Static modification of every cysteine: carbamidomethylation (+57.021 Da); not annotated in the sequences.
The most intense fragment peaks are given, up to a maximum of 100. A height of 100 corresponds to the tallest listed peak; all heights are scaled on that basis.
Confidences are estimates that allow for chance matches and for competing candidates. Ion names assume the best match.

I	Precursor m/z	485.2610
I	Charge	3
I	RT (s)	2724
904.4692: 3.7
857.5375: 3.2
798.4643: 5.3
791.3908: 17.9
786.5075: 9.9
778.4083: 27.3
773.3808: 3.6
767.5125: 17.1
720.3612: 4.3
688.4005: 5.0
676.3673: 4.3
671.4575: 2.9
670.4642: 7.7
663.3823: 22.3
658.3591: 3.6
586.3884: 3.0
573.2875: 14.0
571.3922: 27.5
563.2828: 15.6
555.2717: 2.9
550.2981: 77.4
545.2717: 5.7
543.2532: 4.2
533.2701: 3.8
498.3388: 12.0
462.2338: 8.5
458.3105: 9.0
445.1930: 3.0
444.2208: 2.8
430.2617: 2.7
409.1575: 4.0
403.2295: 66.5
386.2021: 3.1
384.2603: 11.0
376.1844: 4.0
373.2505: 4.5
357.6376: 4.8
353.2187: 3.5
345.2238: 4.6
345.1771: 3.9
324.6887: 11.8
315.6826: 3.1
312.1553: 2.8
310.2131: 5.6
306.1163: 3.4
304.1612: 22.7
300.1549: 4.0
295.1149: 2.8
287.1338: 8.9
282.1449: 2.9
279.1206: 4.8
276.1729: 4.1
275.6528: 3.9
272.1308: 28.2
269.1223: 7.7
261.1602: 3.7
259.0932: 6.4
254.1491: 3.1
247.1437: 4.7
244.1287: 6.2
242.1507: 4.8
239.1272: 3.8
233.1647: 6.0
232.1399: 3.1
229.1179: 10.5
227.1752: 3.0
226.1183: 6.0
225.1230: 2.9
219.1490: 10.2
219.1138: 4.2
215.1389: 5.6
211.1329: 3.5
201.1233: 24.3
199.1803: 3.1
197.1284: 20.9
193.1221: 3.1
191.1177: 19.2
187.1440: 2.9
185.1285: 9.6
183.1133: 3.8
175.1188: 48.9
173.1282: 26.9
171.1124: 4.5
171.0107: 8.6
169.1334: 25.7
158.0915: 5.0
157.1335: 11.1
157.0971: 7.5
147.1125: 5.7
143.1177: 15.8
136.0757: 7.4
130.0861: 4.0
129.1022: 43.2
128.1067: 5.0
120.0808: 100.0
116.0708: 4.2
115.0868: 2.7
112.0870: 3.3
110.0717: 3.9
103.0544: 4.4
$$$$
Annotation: 175.1188 [y1 +R]; 304.1612 [y2 +E]; 403.2295 [y3 +V]; 550.2981 [y4 +F]; 275.6528 [y4++]; 663.3823 [y5 +L]; 778.4083 [y6 +D]; 219.1138 [b2 +AF]; 462.2338 [b4 +KD]; 563.2828 [b5 +T]; 282.1449 [b5++]; 676.3673 [b6 +I]; 791.3908 [b7 +D]; 904.4692 [b8 +L]; 158.0915 [y1-NH3]; 287.1338 [y2-NH3]; 386.2021 [y3-NH3]; 533.2701 [y4-NH3]; 444.2208 [b4-H2O]; 545.2717 [b5-H2O]; 658.3591 [b6-H2O]; 773.3808 [b7-H2O]; 191.1177 [a2]; 187.1440 [int. TI-CO]; 197.1284 [int. TI-H2O]; 201.1233 [int. ID-CO]; 215.1389 [int. TI]; 219.1490 [int. FV-CO]; 229.1179 [int. ID]; 233.1647 [int. LF-CO]; 244.1287 [int. KD]; 247.1437 [int. FV]; 261.1602 [int. LF]; 276.1729 [int. FK]; 345.1771 [int. KDT]; 376.1844 [int. DLF]; 445.1930 [int. DTID]; 112.0870 [Imm-R-NH3]; 120.0808 [Imm-F]
Rank 1: AFKDTIDLFVER
Estimated confidence: 99%
Modified residues: none
Formula: C67H104N16O20
Error: -0.1 ppm
Observed mass: 1452.761 Da
Order taken from the database: A1-F2, K3-D4

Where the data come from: Organism: Nicotiana benthamiana. The study searches for proteins that interact with lipid droplet biogenesis factors in plants. GFP-tagged Arabidopsis LDIP and SEIPIN1 (with or without co-expressed LEC2) or free GFP were transiently expressed in Nicotiana benthamiana leaves and captured on GFP-Trap beads, and co-purified proteins were identified by mass spectrometry. Conditions of this sample: material: leaf GFP affinity capture eluate; extract: GFP-Trap pull-down, in-gel trypsin digest. Enzyme used for proteolysis: trypsin. The peptides were measured on Q Exactive.